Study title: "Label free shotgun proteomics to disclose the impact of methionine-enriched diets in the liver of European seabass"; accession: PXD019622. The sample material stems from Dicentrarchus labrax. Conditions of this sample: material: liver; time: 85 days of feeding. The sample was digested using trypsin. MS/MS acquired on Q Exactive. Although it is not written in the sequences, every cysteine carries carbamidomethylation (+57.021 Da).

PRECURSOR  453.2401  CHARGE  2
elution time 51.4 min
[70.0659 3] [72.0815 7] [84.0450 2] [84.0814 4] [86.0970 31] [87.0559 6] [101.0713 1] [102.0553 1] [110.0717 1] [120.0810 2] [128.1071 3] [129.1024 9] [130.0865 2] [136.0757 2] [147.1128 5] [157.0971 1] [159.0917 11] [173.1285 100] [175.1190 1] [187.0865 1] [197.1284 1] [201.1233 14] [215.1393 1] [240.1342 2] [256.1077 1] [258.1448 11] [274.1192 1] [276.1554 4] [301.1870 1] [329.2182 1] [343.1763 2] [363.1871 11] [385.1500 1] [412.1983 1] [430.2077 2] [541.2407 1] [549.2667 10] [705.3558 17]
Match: SLGVWSEK (very strong)
Mods: none
Elemental formula: C41H64N10O13
Theoretical neutral mass: 904.4654 Da
Mass error: +0.2 ppm
Share of listed intensity explained: 89%
Backbone bonds with an ion: 6 of 7
Residues whose order the peaks leave open: S1-L2
Ions assigned: 173.1285 (a2); 86.0970 (imm L/I); 705.3558 (y6); 201.1233 (b2); 363.1871 (y3); 159.0917 (imm W); 258.1448 (b3); 549.2667 (y4); 129.1024 (y1-H2O); 72.0815 (imm V); 147.1128 (y1); 276.1554 (y2); 84.0814 (imm K-NH3); 240.1342 (b3-H2O); 343.1763 (GVW internal); 430.2077 (GVWS internal); 130.0865 (y1-NH3); 84.0450 (imm E-H2O); 157.0971 (GV internal); 256.1077 (WS-H2O internal); 274.1192 (WS internal); 102.0553 (imm E)